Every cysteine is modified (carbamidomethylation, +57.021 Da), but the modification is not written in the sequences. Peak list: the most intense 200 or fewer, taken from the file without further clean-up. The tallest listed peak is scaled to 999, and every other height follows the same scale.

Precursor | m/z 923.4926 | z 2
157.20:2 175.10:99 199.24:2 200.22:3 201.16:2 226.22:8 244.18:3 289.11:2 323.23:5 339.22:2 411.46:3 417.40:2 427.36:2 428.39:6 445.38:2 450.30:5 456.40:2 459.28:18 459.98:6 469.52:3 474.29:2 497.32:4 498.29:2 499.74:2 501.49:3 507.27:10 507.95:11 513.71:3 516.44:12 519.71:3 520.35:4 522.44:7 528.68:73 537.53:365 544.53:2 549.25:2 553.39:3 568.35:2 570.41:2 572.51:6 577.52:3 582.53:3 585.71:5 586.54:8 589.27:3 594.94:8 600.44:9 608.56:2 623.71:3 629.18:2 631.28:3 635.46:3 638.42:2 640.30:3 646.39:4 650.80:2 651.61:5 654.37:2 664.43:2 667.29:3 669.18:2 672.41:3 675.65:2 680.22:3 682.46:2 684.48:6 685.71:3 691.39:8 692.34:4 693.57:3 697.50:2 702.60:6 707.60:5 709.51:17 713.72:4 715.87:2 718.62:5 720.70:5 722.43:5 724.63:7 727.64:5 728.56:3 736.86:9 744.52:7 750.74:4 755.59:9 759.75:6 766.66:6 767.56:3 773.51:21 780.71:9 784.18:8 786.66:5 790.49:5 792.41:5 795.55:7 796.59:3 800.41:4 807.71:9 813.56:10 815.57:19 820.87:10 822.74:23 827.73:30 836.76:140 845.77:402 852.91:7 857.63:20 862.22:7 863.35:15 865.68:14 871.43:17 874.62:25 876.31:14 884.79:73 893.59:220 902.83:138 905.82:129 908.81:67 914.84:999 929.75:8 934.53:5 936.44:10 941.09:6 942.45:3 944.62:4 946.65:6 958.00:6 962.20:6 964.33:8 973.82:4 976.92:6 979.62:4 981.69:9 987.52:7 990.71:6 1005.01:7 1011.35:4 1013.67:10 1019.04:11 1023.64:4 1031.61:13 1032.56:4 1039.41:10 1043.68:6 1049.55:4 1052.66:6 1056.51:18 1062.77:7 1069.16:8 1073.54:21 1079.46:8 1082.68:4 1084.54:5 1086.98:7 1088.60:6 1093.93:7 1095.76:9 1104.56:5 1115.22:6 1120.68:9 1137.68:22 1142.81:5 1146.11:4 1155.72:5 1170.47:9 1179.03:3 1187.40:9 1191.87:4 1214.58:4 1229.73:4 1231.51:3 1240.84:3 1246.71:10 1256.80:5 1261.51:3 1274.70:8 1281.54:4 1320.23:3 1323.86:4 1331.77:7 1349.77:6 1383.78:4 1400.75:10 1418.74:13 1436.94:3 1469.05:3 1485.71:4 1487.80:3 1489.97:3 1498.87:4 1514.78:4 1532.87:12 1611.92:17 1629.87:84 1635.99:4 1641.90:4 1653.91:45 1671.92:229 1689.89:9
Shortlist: {"LATASTIDHARHGSPRR": 0.90}
Modifications: none; Elemental formula: C76H128N30O24; Monoisotopic mass: 1844.9718 Da; Error: -0.6 ppm; Matched intensity: 52%; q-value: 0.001; Protein match: Myelin basic protein (MBP, A0ABM5GB13); Location: 149-165; Neutral mass: 1844.971 Da
Explained peaks: 914.84 [parent-H2O^2], 537.53 [y(9)^2], 1671.92 [b(16)], 893.59 [b(9)-NH3], 836.76 [b(16)^2], 175.10 [y(1)], 1653.91 [b(16)-H2O], 827.73 [b(16)-H2O^2], 822.74 [y(15)-H2O^2], 1137.68 [b(11)], 773.51 [b(8)], 1073.54 [y(9)]

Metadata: The material is from Pogona vitticeps. The digest was prepared with trypsin. Instrument for these spectra: Orbitrap Fusion Lumos. Fragment tolerance: 0.5 m/z.